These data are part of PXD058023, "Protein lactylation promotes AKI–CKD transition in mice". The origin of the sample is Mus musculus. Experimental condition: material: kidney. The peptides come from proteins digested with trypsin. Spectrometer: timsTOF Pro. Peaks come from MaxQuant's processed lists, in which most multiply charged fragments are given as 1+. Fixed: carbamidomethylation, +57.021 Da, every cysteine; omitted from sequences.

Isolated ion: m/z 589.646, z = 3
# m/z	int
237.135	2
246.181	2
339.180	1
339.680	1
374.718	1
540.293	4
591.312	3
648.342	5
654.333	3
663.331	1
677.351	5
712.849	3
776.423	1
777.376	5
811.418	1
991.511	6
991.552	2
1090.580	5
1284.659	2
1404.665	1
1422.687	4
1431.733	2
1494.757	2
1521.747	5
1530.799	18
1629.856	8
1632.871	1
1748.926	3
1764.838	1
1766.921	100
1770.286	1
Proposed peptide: HVVFGHVK[hydroxyisobutyryl]EGMDVVK, probable, 90%
Intensity explained: 91% | Backbone bonds with an ion: 13 of 14 | Species: Mus musculus | Stretches of unproven order: V14-K15
Ions assigned: 237.135 -> b2, 246.181 -> y2, 339.180 -> b6²⁺, 540.293 -> b5, 591.312 -> y5, 648.342 -> y6, 654.333 -> b11²⁺, 677.351 -> b6, 776.423 -> b7, 777.376 -> y7, 991.511 -> y8, 1090.580 -> y9, 1284.659 -> y11, 1404.665 -> b12-H2O, 1422.687 -> b12, 1431.733 -> y12, 1521.747 -> b13, 1530.799 -> y13, 1629.856 -> y14, 1766.921 -> parent